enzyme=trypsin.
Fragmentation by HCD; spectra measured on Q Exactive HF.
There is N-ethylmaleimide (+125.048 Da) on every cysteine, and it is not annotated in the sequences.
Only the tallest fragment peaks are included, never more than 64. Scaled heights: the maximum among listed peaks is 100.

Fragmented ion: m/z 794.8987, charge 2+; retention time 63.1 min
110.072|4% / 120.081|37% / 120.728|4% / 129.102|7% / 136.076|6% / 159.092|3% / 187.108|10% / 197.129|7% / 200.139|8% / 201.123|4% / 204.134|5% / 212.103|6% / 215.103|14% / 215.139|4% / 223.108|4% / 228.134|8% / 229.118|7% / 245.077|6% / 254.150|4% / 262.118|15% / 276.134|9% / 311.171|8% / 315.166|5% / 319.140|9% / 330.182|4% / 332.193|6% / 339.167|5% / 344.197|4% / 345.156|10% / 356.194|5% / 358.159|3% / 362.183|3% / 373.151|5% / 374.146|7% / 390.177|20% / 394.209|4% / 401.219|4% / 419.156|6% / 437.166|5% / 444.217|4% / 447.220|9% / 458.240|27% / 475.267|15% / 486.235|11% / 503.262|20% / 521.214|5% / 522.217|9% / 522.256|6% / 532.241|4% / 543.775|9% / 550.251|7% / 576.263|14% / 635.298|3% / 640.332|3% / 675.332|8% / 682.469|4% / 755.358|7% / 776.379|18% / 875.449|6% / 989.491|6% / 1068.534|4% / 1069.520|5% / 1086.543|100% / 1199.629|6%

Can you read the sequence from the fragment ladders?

The neutral mass is 1587.783 Da for the 2+ precursor at m/z 794.8987.

With water plus a proton (19.018) as the starting point, the y ladder from the C-terminus reads:
y2 204.134: +185.116 = a gap that could be G + K
y3 332.193: +128.059 = Q
y4 447.220: +115.027 = D
y5 576.263: +129.043 = E
y6 675.332: +99.069 = V
y7 776.379: +101.047 = T
y8 875.449: +99.070 = V
y9 989.491: +114.042 = N
y10 1086.543: +97.052 = P
y11 1199.629: +113.086 = L/I
Remaining mass between the last y ion and MH+: 389.16 = a stretch that the mass alone does not identify

Reading from the N-terminal end, the b series starts at a proton (1.007):
b 276.134: +275.127 = a gap that could be F + Q, or K + M(+15.99)
b 390.177: +114.043 = N
b 503.262: +113.085 = L/I

Sequence with mass gaps: {275.127}NLPNVTVEDQ{185.116}. L is written for L/I.

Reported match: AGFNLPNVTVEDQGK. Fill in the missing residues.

AGF weighs 275.127, for the gap of 275.127.
GK weighs 185.116, for the gap of 185.116.
Calculated mass 1587.789 Da; observed 1587.783 Da.

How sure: confident, 99%
Assignments:
m/z 120.081: imm. F
m/z 129.102: y1-H2O
m/z 187.108: y2-NH3
m/z 200.139: int(NL-CO)
m/z 201.123: int(VT)
m/z 204.134: y2
m/z 212.103: int(PN)
m/z 228.134: int(NL)
m/z 229.118: int(VE)
m/z 245.077: int(ED)
m/z 262.118: int(FN)
m/z 276.134: b3
m/z 311.171: int(PNV)
m/z 315.166: y3-NH3
m/z 319.140: int(GFN)
m/z 332.193: y3
m/z 362.183: a4
m/z 373.151: b4-NH3
m/z 390.177: b4
m/z 447.220: y4
m/z 475.267: a5
m/z 486.235: b5-NH3
m/z 503.262: b5
m/z 543.775: y10++
m/z 576.263: y5
m/z 640.332: int(PNVTVE)
m/z 675.332: y6
m/z 776.379: y7
m/z 875.449: y8
m/z 989.491: y9
m/z 1068.534: y10-H2O
m/z 1069.520: y10-NH3
m/z 1086.543: y10
m/z 1199.629: y11